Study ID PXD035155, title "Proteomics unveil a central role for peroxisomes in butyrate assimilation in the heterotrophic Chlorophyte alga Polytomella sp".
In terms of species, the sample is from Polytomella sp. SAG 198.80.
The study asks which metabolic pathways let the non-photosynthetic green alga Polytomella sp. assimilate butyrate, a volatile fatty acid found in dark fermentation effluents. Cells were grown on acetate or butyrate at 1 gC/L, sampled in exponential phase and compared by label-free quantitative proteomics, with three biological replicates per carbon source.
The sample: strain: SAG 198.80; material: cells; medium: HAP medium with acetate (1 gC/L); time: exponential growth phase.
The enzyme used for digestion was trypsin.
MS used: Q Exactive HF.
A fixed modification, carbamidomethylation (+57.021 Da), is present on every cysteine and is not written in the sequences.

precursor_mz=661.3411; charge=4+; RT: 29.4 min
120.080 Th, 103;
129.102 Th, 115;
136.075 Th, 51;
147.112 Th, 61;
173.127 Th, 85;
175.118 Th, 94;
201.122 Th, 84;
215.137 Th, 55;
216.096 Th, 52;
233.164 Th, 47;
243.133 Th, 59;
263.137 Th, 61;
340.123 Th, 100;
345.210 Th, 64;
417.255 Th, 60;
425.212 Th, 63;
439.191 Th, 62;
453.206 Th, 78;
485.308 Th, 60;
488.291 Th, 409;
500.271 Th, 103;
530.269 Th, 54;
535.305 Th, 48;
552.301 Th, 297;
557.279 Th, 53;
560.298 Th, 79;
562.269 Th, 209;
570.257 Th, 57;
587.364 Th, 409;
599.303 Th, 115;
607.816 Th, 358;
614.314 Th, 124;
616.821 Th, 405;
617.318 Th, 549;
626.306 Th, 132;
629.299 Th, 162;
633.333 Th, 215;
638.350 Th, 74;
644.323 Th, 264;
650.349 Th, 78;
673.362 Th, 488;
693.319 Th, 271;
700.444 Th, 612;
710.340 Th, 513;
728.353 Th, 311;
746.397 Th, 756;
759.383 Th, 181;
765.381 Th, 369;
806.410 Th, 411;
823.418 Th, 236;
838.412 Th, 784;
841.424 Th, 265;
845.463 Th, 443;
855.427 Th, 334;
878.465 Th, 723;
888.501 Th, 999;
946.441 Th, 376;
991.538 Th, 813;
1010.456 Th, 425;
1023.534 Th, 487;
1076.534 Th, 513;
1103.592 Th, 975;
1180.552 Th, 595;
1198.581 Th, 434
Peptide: ENNLKEIEGGNVLESQGMLVANRK
Confidence in the match: near certain, 99%
Not ruled out: nothing close
Mods: none
Bonds covered: 10 of 23
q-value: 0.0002
Neutral mass: 2641.335 Da
Residues whose order the peaks leave open: E1-E6, I7-V12, S15-Q16, G17-M18, N22-R23
Peak assignments: 147.112 (y1), 417.255 (y3), 488.291 (y4), 587.364 (y5), 700.444 (y6), 888.501 (y8), 1103.592 (y10), 552.301 (y10++), 616.821 (y11++), 673.362 (y12++), 728.353 (b6), 129.102 (y1-H2O), 500.271 (y9-NH3++), 607.816 (y11-H2O++), 340.123 (b3-H2O), 453.206 (b4-H2O), 710.340 (b6-H2O), 823.418 (b7-H2O), 1180.552 (b11-H2O), 216.096 (a2), 215.137 (internal EI-CO), 243.133 (internal EI), 617.318 (y11++ 13C)